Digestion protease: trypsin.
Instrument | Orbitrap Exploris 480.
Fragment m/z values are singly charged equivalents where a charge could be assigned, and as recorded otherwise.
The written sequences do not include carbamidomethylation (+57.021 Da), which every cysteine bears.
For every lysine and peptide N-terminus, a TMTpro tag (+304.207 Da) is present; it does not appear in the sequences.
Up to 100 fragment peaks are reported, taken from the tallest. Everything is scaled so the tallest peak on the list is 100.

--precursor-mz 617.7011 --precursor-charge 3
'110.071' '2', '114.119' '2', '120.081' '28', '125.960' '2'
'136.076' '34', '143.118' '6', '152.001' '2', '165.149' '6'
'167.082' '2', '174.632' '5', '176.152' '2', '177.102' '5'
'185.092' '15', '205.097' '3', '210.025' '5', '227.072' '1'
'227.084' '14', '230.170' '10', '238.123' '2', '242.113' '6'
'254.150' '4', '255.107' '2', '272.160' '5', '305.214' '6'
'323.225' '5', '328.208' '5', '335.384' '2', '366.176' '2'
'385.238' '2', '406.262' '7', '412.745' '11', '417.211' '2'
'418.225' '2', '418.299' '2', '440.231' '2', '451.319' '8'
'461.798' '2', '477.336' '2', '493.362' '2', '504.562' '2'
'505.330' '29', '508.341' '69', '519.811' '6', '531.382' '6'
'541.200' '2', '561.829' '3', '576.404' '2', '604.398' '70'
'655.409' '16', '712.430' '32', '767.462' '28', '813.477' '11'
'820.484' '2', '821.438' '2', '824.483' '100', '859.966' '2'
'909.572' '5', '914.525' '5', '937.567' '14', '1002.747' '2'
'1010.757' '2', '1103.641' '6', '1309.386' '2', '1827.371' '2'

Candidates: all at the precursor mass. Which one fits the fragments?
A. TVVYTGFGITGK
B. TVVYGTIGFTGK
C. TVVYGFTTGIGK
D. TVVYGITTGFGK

Answer: D (TVVYGITTGFGK). Matching b and y ions: 6 for A, 8 for B, 7 for C and 13 for D.

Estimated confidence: 99%
Interpreted peaks: imm F 120.081; imm Y 136.076; internal GF-CO 177.102; internal GF 205.097; internal GIT-H2O 254.150; internal GIT 272.160; tag ion 305.214; y3++ 328.208; b1 406.262; y1 451.319; a2 477.336; b2 505.330; y2 508.341; a3 576.404; b3 604.398; y3 655.409; y4 712.430; b4 767.462; y5 813.477; b5 824.483; a6 909.572; y6 914.525; b6 937.567